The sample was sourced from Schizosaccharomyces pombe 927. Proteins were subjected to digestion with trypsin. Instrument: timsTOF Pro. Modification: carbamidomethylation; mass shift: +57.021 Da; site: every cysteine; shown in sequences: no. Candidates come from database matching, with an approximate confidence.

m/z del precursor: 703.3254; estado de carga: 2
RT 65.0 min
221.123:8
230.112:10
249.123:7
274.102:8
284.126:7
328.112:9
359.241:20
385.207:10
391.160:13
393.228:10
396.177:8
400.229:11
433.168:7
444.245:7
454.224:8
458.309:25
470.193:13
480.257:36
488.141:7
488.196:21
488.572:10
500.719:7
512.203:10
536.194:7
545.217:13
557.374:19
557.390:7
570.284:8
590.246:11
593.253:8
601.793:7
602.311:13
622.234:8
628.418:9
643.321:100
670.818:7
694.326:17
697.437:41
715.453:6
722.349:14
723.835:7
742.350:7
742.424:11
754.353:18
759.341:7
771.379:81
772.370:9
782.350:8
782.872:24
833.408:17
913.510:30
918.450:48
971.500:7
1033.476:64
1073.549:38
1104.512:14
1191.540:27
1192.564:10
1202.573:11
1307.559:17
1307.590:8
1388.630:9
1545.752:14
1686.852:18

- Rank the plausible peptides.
  VDSADFQYSAFR
Confidence in the match: 0.99
Other possibilities: n/a

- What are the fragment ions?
  274.102 is internal DSA, 284.126 is b3-H2O, 391.160 is internal DFQ, 393.228 is y3, 470.193 is b5-H2O, 480.257 is y4, 488.196 is b5, 643.321 is y5, 754.353 is y6-NH3, 771.379 is y6, 918.450 is y7, 1033.476 is y8, 1104.512 is y9, 1191.540 is y10

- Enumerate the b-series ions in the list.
  b5.